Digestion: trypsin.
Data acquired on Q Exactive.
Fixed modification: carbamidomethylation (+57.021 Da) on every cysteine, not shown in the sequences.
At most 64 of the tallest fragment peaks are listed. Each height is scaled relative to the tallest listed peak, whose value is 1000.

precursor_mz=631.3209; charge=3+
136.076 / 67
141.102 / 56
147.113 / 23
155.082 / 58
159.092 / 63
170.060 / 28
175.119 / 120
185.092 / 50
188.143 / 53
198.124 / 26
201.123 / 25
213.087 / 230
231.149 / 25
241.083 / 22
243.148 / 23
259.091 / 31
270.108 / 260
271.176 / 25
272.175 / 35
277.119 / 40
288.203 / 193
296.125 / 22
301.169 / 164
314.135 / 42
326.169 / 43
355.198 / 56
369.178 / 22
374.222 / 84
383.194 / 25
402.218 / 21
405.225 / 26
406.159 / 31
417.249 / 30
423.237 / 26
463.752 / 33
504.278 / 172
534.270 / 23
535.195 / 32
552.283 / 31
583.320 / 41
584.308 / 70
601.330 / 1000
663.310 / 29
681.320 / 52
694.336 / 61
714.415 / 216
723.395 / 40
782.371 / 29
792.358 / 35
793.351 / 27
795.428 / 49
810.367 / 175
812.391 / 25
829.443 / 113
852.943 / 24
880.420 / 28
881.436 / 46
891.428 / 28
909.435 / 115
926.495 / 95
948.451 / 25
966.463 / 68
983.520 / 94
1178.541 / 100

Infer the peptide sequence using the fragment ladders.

The precursor, m/z 631.3209 with charge state 3+, has neutral mass 1890.941 Da.

Here is the y series, read from the C-terminus and starting from water plus a proton (19.018):
y1 175.119: +156.101 = R
y2 288.203: +113.084 = L/I
y3 417.249: +129.046 = E
y4 504.278: +87.029 = S
y5 601.330: +97.052 = P
y6 714.415: +113.085 = L/I
y7 829.443: +115.028 = D
y8 926.495: +97.052 = P
y9 983.520: +57.025 = G
Remaining mass between the last y ion and MH+: 908.43 = a gap (residues unknown)

b ladder, starting at 1.007 for a proton, read from the N-terminus:
b ion 423.237: +422.230 = a gap (residues unknown)
b ion 552.283: +129.046 = E
b ion 681.320: +129.037 = E
b ion 810.367: +129.047 = maybe E
b ion 909.435: +99.068 = V
b ion 966.463: +57.028 = G
b ion 1178.541: +212.078 = tentatively D + P, order unknown

These singly charged ions give only part of the sequence: [422.230 Da]EE[129.047 Da]VGPDLPSELR. I and L are not distinguished.

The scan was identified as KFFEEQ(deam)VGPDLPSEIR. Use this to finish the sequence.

KFF weighs 422.232, for the gap of 422.230.
Q(deam) weighs 129.043, for the gap of 129.047.
Its calculated mass is 1890.936 Da, and the precursor gives 1890.941.

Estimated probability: 99%
Marked peaks:
175.119 y1
288.203 y2
417.249 y3
504.278 y4
601.330 y5
301.169 y5^2
714.415 y6
829.443 y7
926.495 y8
463.752 y8^2
983.520 y9
423.237 b3
552.283 b4
681.320 b5
810.367 b6
909.435 b7
966.463 b8
1178.541 b10
271.176 y2-NH3
583.320 y5-H2O
584.308 y5-NH3
405.225 b3-H2O
534.270 b4-H2O
663.310 b5-H2O
792.358 b6-H2O
891.428 b7-H2O
948.451 b8-H2O
782.371 a6
881.436 a7
155.082 int GP
185.092 int PS
213.087 int PD
241.083 int EE-H2O
259.091 int EE
270.108 int GPD
277.119 int FE
296.125 int PSE-H2O
314.135 int PSE
326.169 int PDL
369.178 int VGPD
383.194 int Q(deam)VGP
406.159 int FEE